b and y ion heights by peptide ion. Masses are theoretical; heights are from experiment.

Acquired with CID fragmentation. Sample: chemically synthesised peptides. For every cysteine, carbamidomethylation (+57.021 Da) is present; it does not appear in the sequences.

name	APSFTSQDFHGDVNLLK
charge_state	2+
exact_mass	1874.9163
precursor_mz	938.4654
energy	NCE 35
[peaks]
854.420=1.00 "y15 2+"
758.441=0.86 "y7"
1042.568=0.76 "y9"
810.904=0.70 "y14 2+"
586.392=0.67 "y5"
1290.539=0.66 "b12"
895.500=0.65 "y8"
1118.490=0.58 "b10"
1157.595=0.52 "y10"
834.363=0.51 "b8"
752.329=0.43 "b14 2+"
1372.686=0.43 "y12"
865.413=0.38 "b16 2+"
808.871=0.34 "b15 2+"
1473.733=0.31 "y13"
1389.607=0.28 "b13"
737.370=0.27 "y13 2+"
487.324=0.24 "y4"
902.947=0.24 "y16 2+"
1616.734=0.22 "b15"
701.419=0.19 "y6"
686.846=0.16 "y12 2+"
1285.654=0.15 "y11"
1729.818=0.14 "b16"
1175.512=0.12 "b11"
373.281=0.11 "y3"
719.336=0.11 "b7"
1503.650=0.11 "b14"
981.431=0.10 "b9"
1707.834=0.09 "y15"
504.245=0.08 "b5"
403.198=0.07 "b4"
1620.802=0.07 "y14"
591.277=0.06 "b6"
645.773=0.06 "b12 2+"
695.307=0.06 "b13 2+"
579.301=0.03 "y10 2+"
588.259=0.02 "b11 2+"
643.330=0.02 "y11 2+"
448.253=0.01 "y8 2+"
521.788=0.01 "y9 2+"

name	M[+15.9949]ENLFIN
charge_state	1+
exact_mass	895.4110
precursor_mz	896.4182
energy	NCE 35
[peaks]
764.365=1.00 "b6"
651.281=0.47 "b5"
504.212=0.23 "b4"
391.128=0.08 "b3"
749.383=0.05 "y6"
620.340=0.04 "y5"
277.085=0.03 "b2"
506.297=0.02 "y4"

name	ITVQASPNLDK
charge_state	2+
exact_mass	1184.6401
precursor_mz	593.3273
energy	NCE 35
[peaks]
744.389=1.00 "y7"
486.261=0.93 "y9 2+"
673.352=0.91 "y6"
872.447=0.67 "y8"
971.516=0.41 "y9"
513.303=0.21 "b5"
586.320=0.16 "y5"
442.266=0.15 "b4"
215.139=0.12 "b2"
536.785=0.10 "y10 2+"
924.515=0.08 "b9"
262.140=0.07 "y2"
436.727=0.06 "y8 2+"
1072.563=0.06 "y10"
1039.542=0.05 "b10"
375.224=0.04 "y3"
489.267=0.03 "y4"
600.335=0.03 "b6"
314.207=0.02 "b3"
811.431=0.02 "b8"